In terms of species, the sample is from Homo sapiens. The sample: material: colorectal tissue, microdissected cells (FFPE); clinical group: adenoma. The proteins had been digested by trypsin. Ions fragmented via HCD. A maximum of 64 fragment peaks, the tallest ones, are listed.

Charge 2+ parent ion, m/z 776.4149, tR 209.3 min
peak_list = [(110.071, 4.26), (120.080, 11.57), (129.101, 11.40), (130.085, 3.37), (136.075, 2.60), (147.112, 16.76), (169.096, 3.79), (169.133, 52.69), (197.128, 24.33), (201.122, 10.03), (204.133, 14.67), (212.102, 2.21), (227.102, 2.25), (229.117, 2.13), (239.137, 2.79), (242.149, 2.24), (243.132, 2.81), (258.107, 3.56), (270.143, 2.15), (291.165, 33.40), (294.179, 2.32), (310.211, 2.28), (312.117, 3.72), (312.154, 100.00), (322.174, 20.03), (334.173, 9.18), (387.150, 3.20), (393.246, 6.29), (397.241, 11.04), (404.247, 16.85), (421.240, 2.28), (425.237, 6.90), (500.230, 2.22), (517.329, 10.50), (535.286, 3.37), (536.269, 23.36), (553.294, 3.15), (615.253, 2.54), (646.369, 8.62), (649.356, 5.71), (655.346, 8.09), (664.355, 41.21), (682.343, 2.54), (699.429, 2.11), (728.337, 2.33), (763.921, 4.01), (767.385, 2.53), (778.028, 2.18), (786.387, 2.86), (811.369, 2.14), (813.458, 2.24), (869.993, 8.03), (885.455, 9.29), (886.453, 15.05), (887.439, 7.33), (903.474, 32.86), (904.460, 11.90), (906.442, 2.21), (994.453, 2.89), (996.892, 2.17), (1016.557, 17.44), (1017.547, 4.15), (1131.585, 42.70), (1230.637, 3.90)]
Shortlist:
1. [-17.0265]-QLPVDIQEEILSGK, very strong, 99%
Chemical formula: C69H114N16O24
Theoretical neutral mass: 1550.8192 Da
Precursor error: -2.5 ppm
Intensity explained: 74%
Protein's organism: Homo sapiens
Neutral mass: 1550.815 Da
Order not fixed by the main ion series: Q1-L2, Q7-E8
Labelled peaks:
  312.15 internal PVD
  1131.59 y10
  664.36 y12^2+
  291.17 y3
  903.47 y8
  197.13 a2
  536.27 b5
  322.17 b3
  1016.56 y9
  404.25 y4
  147.11 y1
  886.45 y8-17
  204.13 y2
  129.10 y1-18
  517.33 y5
  201.12 internal LS
  885.46 y8-18
  646.37 y6
  655.35 y12-18^2+
  425.24 internal LPVD
  393.25 a4
  649.36 b6
  258.11 internal QE
  130.09 y1-17
  387.15 internal QEE
  553.29 internal PVDIQ
  243.13 internal EI
  294.18 a3
  421.24 b4
  310.21 internal LPV
  242.15 internal IQ
  500.23 internal IQEE
  229.12 internal DI